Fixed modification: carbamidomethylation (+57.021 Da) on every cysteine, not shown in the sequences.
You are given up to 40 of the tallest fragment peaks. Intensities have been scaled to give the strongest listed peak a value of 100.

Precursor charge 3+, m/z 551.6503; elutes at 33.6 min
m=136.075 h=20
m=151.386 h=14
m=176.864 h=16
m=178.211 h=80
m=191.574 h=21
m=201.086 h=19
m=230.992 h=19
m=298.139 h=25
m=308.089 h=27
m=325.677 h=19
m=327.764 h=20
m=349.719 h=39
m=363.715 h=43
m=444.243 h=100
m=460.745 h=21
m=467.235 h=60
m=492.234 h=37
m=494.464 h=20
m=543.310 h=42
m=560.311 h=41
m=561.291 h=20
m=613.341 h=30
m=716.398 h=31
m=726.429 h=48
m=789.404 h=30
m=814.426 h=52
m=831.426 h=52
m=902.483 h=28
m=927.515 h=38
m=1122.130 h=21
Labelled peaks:
444.243 → y4
543.310 → y5
814.426 → y8
927.515 → y9
613.341 → b5
726.429 → b6
363.715 → b6^2+
298.139 → internal PAE
136.075 → imm. Y
Interpretation: KYLHAIIGDVVPAEK 90%
PTMs: none; Monoisotopic mass: 1651.9297 Da; Precursor mass error: -0.4 ppm; Explained intensity: 39%; Cleavages seen: 5 of 14; Source protein: 3-oxosteroid 1-dehydrogenase (ksdD, A0R4S9); Taxon: Mycolicibacterium smegmatis; Observed mass: 1651.929 Da; Stretches of unproven order: K1-A5, G8-V10, P12-K15

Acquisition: The sample was taken from Mycolicibacterium smegmatis. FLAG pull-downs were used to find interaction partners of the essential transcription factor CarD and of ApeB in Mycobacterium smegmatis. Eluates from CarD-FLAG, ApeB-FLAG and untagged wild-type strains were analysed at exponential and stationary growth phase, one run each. The sample: material: cells; genotype: wild type (untagged); time: stationary phase (24 h); medium: Middlebrook 7H9 with 0.2% glycerol and 0.05% Tween 80; extract: anti-FLAG immunoprecipitation eluate. Cleavage enzyme: trypsin. Fragmentation by HCD; spectra measured on Orbitrap Fusion Lumos.